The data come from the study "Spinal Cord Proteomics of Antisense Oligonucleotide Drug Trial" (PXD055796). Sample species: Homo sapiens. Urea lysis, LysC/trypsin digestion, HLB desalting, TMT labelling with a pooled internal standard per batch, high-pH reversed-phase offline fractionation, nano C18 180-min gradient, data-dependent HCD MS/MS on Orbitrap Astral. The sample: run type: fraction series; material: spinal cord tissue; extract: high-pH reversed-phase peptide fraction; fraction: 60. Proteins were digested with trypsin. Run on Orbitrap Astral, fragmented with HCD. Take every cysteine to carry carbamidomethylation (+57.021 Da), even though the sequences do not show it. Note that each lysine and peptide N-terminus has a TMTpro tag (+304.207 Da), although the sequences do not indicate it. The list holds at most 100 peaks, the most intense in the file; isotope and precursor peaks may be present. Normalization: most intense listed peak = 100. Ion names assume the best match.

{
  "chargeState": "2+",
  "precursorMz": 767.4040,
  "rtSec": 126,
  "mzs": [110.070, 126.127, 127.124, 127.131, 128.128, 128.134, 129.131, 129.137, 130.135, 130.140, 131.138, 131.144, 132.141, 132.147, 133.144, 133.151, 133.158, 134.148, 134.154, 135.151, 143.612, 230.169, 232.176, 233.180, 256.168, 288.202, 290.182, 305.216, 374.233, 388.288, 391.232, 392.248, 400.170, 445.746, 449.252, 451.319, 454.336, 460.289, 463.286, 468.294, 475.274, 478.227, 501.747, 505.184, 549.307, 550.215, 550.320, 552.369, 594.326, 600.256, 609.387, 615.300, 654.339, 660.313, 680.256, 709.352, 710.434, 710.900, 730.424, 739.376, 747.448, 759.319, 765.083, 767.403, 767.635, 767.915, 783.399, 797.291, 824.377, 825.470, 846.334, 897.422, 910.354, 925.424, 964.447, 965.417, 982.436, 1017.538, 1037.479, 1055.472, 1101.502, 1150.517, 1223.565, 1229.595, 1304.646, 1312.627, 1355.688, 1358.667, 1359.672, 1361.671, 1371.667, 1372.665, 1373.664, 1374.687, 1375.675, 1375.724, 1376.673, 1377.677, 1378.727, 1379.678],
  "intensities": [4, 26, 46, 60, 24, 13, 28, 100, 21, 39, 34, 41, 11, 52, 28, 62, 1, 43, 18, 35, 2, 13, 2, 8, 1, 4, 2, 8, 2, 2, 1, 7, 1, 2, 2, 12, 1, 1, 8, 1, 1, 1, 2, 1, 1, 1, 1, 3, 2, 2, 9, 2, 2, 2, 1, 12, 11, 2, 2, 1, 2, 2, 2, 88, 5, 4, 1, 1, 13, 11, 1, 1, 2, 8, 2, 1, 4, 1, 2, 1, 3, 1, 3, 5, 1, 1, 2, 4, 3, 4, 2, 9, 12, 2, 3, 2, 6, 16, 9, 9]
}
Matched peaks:
* 451.319 = y1 +K
* 552.369 = y2 +T
* 609.387 = y3 +G
* 710.434 = y4 +T
* 825.470 = y5 +D
* 392.248 = b1 +S
* 463.286 = b2 +A
* 594.326 = b3 +M
* 709.352 = b4 +D
* 824.377 = b5 +D
* 925.424 = b6 +T
* 982.436 = b7 +G
* 964.447 = b7-H2O
* 767.403 = p^2+
* 305.216 = whole tag
* 126.127 = tag reporter
* 127.124 = tag reporter
* 127.131 = tag reporter
* 128.128 = tag reporter
* 128.134 = tag reporter
* 129.131 = tag reporter
* 129.137 = tag reporter
* 130.135 = tag reporter
* 130.140 = tag reporter
* 131.138 = tag reporter
* 131.144 = tag reporter
* 132.141 = tag reporter
* 132.147 = tag reporter
* 133.144 = tag reporter
* 133.151 = tag reporter
* 133.158 = tag reporter
* 134.148 = tag reporter
* 134.154 = tag reporter
* 135.151 = tag reporter
Call: SAMDDTGTK [secure, 99%]
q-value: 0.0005; Protein match: Tenascin-X (TNXB, P22105); Organism: Homo sapiens; Residues the ladder does not order: none